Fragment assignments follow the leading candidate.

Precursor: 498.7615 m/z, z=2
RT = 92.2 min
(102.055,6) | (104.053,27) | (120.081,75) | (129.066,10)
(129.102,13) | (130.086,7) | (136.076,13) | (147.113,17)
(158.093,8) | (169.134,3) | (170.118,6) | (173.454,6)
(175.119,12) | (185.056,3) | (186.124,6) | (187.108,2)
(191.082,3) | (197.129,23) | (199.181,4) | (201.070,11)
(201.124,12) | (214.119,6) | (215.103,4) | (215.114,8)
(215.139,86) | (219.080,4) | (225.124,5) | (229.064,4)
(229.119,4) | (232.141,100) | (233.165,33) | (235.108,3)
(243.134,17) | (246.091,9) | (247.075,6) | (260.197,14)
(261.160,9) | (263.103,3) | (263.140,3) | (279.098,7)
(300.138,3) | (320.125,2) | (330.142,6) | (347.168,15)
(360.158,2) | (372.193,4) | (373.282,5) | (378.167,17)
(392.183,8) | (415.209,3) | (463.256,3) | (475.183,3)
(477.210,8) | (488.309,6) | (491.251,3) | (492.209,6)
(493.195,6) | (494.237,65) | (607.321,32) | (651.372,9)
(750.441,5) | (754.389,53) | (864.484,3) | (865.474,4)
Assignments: 175.119 is y1 +R; 232.141 is y2 +G; 347.168 is y3 +D; 494.237 is y4 +F; 607.321 is y5 +I; 754.389 is y6 +F; 243.134 is b2 +EI; 158.093 is y1-17; 215.114 is y2-17; 330.142 is y3-17; 477.210 is y4-17; 225.124 is b2-18; 372.193 is b3-18; 102.055 is a1; 215.139 is a2; 233.165 is int IF-28; 235.108 is int FD-28; 261.160 is int IF; 263.103 is int FD; 320.125 is int FDG; 120.081 is imm F
Ranking: {"EIFIFDGR": "99%"}
Modified residues: none | Theoretical neutral mass: 995.5076 Da | Error: +0.8 ppm | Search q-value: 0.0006 | Organism: Fusobacterium nucleatum | Precursor neutral mass: 995.508 Da
Another precursor seems to contribute: MNVYDIIK (2+, m/z 498.27): 147.113 is y1; 246.091 is b2; 260.197 is y2; 373.282 is y3; 488.309 is y4; 651.372 is y5; 750.441 is y6; 864.484 is y7

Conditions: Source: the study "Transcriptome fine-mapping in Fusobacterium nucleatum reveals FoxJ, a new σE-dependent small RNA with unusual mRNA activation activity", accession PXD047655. Derived from Fusobacterium nucleatum subsp. nucleatum ATCC 23726. Sample details: strain: ATCC 23726; material: cells; genome: NZ_CP028109.1. The protein sample was treated with trypsin for digestion. The fragmentation method was HCD, and the measurements were made on Orbitrap Fusion.